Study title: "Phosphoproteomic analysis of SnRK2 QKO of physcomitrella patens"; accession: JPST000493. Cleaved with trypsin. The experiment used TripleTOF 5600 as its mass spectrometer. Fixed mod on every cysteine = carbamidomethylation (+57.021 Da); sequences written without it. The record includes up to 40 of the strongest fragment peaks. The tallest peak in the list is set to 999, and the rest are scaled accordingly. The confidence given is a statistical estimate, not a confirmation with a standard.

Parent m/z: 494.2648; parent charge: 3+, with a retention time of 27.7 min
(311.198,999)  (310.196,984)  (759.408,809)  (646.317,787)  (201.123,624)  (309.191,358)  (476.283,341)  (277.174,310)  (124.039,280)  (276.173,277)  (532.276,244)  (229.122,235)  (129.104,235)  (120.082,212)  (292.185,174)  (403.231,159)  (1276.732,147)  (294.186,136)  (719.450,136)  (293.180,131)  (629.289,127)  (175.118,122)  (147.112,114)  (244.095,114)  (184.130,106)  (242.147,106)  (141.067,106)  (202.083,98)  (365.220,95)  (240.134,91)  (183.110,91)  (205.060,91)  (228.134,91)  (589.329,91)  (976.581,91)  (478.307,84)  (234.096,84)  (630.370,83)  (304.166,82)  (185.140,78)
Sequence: GM[Oxidation]SNVEKIQLAFK 90%
Modified residues: oxidation on M2; Elemental formula: C65H109N17O20S; Monoisotopic mass: 1479.7756 Da; Error: -2.0 ppm; Share of listed intensity explained: 19%; Neutral mass: 1479.773 Da; Specificity: one end was not made by the enzyme; Order taken from the database: G1-M2, S3-V5, E6-K7, I8-Q9
Marked peaks: 120.082: imm. F, 129.104: y1-H2O, 141.067: b2-CH4SO, 147.112: y1, 183.110: y3(2+), 276.173: y2-H2O, 294.186: y2, 365.220: y3, 478.307: y4, 589.329: y5-NH3, 719.450: y6, 976.581: y8, 1276.732: y11